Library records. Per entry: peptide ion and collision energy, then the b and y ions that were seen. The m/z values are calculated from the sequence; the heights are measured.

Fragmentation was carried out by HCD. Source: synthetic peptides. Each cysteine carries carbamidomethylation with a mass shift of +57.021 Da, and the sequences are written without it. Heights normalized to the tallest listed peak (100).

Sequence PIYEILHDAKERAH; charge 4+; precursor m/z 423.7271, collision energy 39
    156.077:50 y1
    211.144:38 b2
    227.114:11 y2
    256.632:1 y4(2+)
    320.680:8 y5(2+)
    321.830:6 y8(3+)
    356.198:12 y6(2+)
    374.207:20 b3
    383.215:17 y3
    397.219:2 y10(3+)
    413.712:50 y7(2+)
    482.241:75 y8(2+)
    512.258:38 y4
    538.783:19 y9(2+)
    595.325:7 y10(2+)
    616.334:2 b5
    640.353:26 y5
    659.847:5 y11(2+)
    711.390:76 y6
    741.378:4 y12(2+)
    826.417:100 y7
    963.476:35 y8
    1076.560:12 y9
    1189.644:2 y10

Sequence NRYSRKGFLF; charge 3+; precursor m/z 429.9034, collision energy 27
    166.086:66 y1
    279.170:5 y2
    339.178:1 b5(2+)
    403.225:2 b6(2+)
    431.736:5 b7(2+)
    483.260:2 y4
    505.270:48 b8(2+)
    561.812:100 b9(2+)

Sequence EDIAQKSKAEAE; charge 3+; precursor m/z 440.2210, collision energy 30
    148.060:100 y1
    219.098:28 y2
    245.077:15 b2
    358.161:4 b3
    381.703:9 y7(2+)
    445.733:10 y8(2+)
    481.251:79 y9(2+)
    486.261:2 b9(2+)
    537.793:24 y10(2+)
    547.272:7 y5
    586.301:7 b11(2+)
    595.307:19 y11(2+)
    634.304:25 y6
    762.399:30 y7
    772.384:3 b7
    890.458:3 y8
    961.495:4 y9

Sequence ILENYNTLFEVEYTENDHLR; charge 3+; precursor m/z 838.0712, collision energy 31
    175.119:22 y1
    227.175:82 b2
    288.203:14 y2
    356.218:16 b3
    425.262:55 y3
    442.715:6 y7(2+)
    470.261:4 b4
    524.246:11 y8(2+)
    540.289:17 y4
    588.768:6 y9(2+)
    633.324:5 b5
    638.302:13 y10(2+)
    654.332:36 y5
    702.823:6 y11(2+)
    776.357:23 y12(2+)
    783.374:38 y6
    832.899:6 y13(2+)
    883.423:12 y14(2+)
    884.422:78 y7
    940.445:17 y15(2+)
    1021.976:12 y16(2+)
    1047.485:89 y8
    1078.998:5 y17(2+)
    1143.519:15 y18(2+)
    1176.528:100 y9
    1275.596:57 y10
    1404.639:37 y11
    1551.707:36 y12

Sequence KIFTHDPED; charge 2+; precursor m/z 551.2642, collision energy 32
    134.045:7 y1
    242.186:12 b2
    263.087:9 y2
    360.140:100 y3
    371.698:16 b6(2+)
    475.167:20 y4
    484.745:15 b8(2+)
    612.226:23 y5
    627.361:12 b5
    713.274:17 y6
    742.388:64 b6
    860.342:36 y7
    973.426:19 y8

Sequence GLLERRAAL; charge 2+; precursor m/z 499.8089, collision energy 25
    132.102:8 y1
    171.113:5 b2
    203.139:5 y2
    284.197:5 b3
    293.693:100 y5(2+)
    358.214:3 y6(2+)
    363.224:14 b6(2+)
    398.743:5 b7(2+)
    414.756:5 y7(2+)
    430.277:5 y4
    434.262:19 b8(2+)
    569.341:11 b5
    586.378:5 y5

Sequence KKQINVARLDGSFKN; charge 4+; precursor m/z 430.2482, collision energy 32
    129.102:100 b2(2+)
    133.061:29 y1
    257.197:3 b2
    261.156:9 y2
    385.256:4 b3
    408.224:3 y3
    468.749:2 y8(2+)
    495.256:3 y4
    498.340:3 b4
    504.267:16 y9(2+)
    530.630:1 y14(3+)
    552.278:3 y5
    553.801:10 y10(2+)
    610.823:3 y11(2+)
    612.365:3 b11(2+)
    655.881:5 b12(2+)
    729.415:2 b13(2+)

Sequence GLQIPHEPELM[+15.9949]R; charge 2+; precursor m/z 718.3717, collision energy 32
    171.113:24 b2
    175.119:5 y1
    299.171:100 b3
    412.255:7 b4
    435.238:3 y3
    464.221:14 y7(2+)
    509.308:2 b5
    512.748:48 y8(2+)
    569.290:4 y9(2+)
    633.319:2 y10(2+)
    646.367:2 b6
    661.334:27 y5
    775.410:4 b7
    790.376:12 y6
    927.435:6 y7
    1024.488:68 y8
    1137.572:3 y9

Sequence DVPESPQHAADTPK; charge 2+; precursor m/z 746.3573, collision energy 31
    147.113:2 y1
    215.103:3 b2
    244.166:14 y2
    345.213:10 y3
    460.240:1 y4
    482.746:6 y9(2+)
    526.262:20 y10(2+)
    531.277:4 y5
    590.783:2 y11(2+)
    602.314:5 y6
    639.310:100 y12(2+)
    688.844:3 y13(2+)
    739.373:7 y7
    867.432:2 y8
    964.485:24 y9
    1051.517:12 y10
    1147.501:2 b11
    1180.559:5 y11
    1248.549:1 b12
    1277.612:14 y12